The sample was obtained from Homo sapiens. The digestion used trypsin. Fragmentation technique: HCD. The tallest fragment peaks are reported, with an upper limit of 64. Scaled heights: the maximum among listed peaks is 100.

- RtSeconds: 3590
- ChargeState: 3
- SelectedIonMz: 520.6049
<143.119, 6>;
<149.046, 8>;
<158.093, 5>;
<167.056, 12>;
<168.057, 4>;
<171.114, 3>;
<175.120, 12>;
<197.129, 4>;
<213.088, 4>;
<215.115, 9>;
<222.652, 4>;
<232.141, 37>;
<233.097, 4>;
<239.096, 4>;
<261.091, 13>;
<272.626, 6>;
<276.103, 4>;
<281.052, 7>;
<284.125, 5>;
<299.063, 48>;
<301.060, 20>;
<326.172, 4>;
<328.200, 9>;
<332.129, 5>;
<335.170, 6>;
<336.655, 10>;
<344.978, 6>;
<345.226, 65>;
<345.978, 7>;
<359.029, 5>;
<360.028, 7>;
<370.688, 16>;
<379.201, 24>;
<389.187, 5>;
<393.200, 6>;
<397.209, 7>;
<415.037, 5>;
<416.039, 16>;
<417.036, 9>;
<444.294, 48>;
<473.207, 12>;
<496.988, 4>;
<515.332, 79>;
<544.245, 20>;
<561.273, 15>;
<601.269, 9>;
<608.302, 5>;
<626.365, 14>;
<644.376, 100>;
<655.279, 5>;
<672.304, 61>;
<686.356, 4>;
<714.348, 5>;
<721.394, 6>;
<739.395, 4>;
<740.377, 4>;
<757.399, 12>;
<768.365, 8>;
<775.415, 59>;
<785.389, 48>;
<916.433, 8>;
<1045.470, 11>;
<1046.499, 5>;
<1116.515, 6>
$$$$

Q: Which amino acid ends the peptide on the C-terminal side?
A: Arginine, i.e. R.

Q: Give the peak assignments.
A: internal-AV-CO 143.119, y(1)-NH3 158.093, internal-AV 171.114, y(1) 175.120, internal-PD 213.088, y(2)-NH3 215.115, y(4)^2 222.652, y(2) 232.141, internal-ME-CO 233.097, internal-ME 261.091, internal-M[+15.9949]Q 276.103, b(3) 284.125, internal-PDL 326.172, y(3)-NH3 328.200, internal-MEA 332.129, y(3) 345.226, b(4)-H2O 379.201, internal-LM[+15.9949]Q 389.187, b(4) 397.209, y(4) 444.294, internal-PDLM[+15.9949] 473.207, y(5) 515.332, b(5) 544.245, internal-PDLM[+15.9949]Q 601.269, b(6)-CH4SO 608.302, y(6)-H2O 626.365, y(6) 644.376, b(6)-NH3 655.279, b(6) 672.304, internal-PDLM[+15.9949]QI 714.348, b(7)-CH4SO 721.394, y(7)-H2O 757.399, b(7)-NH3 768.365, y(7) 775.415, b(7) 785.389, b(8) 916.433, b(9) 1045.470, b(10) 1116.515

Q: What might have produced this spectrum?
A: APDLM[+15.9949]QIMEAVLGR (99%)

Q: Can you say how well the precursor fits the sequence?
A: Calculated m/z: 520.6022; error: +5.2 ppm.

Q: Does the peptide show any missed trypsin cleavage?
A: None.

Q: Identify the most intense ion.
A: The ion y(6) gives the peak at m/z 644.376; it corresponds to the last 6 residues (EAVLGR), charge 1+.